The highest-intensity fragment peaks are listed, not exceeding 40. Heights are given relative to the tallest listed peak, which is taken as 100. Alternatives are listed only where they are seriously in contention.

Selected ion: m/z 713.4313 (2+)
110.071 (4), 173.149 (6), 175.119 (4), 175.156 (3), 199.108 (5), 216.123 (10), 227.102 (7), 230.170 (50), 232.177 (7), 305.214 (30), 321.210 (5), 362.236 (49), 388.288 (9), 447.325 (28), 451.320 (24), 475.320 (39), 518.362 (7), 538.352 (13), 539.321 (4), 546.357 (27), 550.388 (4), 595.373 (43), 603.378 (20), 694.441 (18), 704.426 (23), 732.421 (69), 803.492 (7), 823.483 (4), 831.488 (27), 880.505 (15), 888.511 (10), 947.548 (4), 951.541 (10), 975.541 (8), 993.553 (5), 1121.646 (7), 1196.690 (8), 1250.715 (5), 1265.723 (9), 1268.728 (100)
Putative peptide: (tmtpro)-GLAGEVGSK(tmtpro), probability 0.99
Mods: a TMTpro tag on the N-terminus and a TMTpro tag on K9
Formula: C50[13C]14H110N12[15N]4O19
Matched intensity: 65%
Cleavages seen: 8 of 8
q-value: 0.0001
Protein: Collagen alpha-2(VI) chain (Col6a2, Q02788)
Protein positions: 469-477
Species: Mus musculus
Stretches of unproven order: none
Peak labels:
b5 732.42
b1 362.24
y3 595.37
b2 475.32
whole tag 305.21
a2 447.33
b6 831.49
b3 546.36
y1 451.32
prec-H2O(2+) 704.43
b4 603.38
y4 694.44
y6 880.51
y2 538.35
y7 951.54
b7 888.51
b8 975.54
a3 518.36
a6 803.49
a8 947.55
y5 823.48

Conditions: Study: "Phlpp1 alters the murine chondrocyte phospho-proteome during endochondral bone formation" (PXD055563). The sample was taken from Mus musculus. Sample details: material: chondrocytes; extract: total protein (unenriched); fraction: 07. Protease: trypsin. The experiment used Orbitrap Fusion Lumos as its mass spectrometer.